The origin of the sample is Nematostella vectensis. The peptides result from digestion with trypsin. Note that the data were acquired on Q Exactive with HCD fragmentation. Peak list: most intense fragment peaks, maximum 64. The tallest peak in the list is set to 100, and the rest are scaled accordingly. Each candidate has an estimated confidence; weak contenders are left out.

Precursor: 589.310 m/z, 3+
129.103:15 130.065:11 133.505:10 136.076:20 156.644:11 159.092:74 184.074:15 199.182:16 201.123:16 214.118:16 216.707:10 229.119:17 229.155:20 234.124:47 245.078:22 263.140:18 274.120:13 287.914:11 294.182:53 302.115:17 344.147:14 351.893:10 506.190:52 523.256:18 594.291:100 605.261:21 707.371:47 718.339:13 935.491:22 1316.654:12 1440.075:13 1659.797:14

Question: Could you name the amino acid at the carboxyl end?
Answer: Lysine, symbol K.

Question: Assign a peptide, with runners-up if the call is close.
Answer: NFDEVLLDLLANDFK (very strong, 99%)

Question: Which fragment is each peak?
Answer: 129.103 is y1-18, 201.123 is int. EV-28, 229.119 is int. EV, 234.124 is a2, 245.078 is int. DE, 294.182 is y2, 344.147 is int. DEV, 506.190 is b4, 523.256 is y4, 594.291 is y5, 605.261 is b5, 707.371 is y6, 718.339 is b6, 935.491 is y8

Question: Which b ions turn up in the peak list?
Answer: b4, b5 and b6.